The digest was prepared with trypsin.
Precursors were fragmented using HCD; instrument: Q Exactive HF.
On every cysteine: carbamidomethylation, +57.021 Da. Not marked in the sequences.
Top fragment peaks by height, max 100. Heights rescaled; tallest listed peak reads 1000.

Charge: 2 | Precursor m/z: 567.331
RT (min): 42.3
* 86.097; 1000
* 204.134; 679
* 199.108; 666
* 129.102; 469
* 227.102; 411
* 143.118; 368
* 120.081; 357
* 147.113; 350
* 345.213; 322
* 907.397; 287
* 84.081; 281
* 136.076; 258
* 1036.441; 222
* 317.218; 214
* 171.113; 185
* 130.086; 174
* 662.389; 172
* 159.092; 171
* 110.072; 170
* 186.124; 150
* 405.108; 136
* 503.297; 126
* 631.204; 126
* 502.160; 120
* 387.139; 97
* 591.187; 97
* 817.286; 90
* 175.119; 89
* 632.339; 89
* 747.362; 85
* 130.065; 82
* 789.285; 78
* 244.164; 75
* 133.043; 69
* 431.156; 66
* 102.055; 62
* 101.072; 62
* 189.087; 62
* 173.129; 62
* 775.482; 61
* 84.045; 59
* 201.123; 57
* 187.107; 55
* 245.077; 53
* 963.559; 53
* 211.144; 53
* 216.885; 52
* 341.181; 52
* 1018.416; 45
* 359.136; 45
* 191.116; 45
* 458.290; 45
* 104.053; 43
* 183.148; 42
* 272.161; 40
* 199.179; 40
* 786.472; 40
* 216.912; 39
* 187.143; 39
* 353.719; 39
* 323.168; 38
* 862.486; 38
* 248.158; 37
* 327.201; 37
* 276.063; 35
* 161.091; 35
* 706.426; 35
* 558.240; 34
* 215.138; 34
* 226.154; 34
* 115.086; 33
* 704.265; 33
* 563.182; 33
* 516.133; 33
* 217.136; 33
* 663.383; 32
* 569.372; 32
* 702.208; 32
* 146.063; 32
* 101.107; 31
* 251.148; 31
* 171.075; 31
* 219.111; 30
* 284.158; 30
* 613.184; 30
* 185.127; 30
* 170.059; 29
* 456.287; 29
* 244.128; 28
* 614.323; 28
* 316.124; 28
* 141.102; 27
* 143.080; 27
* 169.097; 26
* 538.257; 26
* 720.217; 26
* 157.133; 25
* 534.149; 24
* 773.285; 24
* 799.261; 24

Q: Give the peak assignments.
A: 147.113 -> y1 +K | 248.158 -> y2 +T | 345.213 -> y3 +P | 458.290 -> y4 +L | 662.389 -> y6 +GF | 775.482 -> y7 +L | 963.559 -> y9 +TS | 171.113 -> b2 +GI | 272.161 -> b3 +T | 129.102 -> y1-H2O | 130.086 -> y1-NH3 | 327.201 -> y3-H2O | 341.181 -> b4-H2O | 143.118 -> a2 | 244.164 -> a3 | 84.081 -> immonium K-NH3 | 86.097 -> immonium L/I | 101.107 -> immonium K | 120.081 -> immonium F

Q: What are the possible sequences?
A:
1. GITSLGFLPTK 99%

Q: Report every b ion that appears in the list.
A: b2 and b3.

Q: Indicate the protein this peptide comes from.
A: Regulator of nonsense transcripts 1-like protein/ putative P-loop motif/ AAA domain protein (QR46_0913, A0A132NY81), residues 69 to 79.

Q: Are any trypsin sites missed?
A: Zero.